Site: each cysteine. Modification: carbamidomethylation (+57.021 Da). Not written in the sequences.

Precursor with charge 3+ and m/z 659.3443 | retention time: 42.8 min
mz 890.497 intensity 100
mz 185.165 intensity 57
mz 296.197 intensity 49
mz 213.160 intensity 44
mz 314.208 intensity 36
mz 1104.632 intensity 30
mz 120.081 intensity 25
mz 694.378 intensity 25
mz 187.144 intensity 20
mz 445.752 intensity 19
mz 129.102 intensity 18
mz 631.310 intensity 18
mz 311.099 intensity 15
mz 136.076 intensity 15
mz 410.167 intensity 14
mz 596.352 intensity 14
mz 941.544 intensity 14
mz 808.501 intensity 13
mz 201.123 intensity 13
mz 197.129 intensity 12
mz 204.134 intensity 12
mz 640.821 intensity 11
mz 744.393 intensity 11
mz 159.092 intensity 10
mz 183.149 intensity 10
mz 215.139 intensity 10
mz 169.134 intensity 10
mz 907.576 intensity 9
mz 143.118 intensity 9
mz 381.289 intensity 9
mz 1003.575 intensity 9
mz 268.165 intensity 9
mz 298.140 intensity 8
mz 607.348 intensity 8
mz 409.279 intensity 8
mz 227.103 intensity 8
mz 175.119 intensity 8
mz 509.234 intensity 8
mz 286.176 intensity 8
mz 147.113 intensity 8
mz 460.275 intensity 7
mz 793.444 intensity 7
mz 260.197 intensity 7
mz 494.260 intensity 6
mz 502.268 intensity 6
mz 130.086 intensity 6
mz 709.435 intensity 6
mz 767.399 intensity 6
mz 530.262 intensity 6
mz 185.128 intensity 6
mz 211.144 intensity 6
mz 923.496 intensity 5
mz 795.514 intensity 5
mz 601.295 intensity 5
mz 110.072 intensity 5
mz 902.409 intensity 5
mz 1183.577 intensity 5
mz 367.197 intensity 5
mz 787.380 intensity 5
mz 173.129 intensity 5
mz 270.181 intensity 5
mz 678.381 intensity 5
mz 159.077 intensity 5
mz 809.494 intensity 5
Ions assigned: none made
Suggested sequence: no reliable match
Observed mass: 1975.011 Da

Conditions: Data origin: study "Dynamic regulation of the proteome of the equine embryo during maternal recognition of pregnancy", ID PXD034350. Sampled organism(s): Equus caballus. Conditions of this sample: material: embryo (conceptus). Proteins were subjected to digestion with trypsin. The fragmentation method was HCD, and the measurements were made on Q Exactive HF.